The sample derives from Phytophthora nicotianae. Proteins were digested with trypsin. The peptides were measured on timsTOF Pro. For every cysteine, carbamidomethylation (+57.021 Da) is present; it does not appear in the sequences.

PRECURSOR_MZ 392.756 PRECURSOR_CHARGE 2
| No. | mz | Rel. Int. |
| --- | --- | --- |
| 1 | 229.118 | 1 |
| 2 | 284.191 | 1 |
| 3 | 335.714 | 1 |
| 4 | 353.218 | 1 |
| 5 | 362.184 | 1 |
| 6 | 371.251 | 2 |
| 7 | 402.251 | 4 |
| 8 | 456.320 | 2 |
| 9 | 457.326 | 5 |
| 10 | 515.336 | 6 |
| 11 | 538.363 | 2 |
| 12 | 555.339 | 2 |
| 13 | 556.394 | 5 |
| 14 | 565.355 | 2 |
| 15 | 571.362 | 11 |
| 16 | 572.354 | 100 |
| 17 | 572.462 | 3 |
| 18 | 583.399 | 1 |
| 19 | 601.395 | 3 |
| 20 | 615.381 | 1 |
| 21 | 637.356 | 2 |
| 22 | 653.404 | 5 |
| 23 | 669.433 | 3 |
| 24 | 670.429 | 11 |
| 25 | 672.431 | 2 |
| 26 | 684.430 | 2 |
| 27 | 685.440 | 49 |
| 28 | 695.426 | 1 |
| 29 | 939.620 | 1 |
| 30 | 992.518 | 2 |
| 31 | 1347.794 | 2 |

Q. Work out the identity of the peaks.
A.
mz,ion
402.25,y3
515.34,y4
572.35,y5
685.44,y6

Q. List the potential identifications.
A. VLGLLNR
How sure: good, 95%

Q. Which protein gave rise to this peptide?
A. Major facilitator superfamily (MFS) profile domain-containing protein (L917_04682, W2LNL3), residues 57 to 63; number of other genes with the same peptide: 2.

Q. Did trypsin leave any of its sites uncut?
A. Zero missed sites.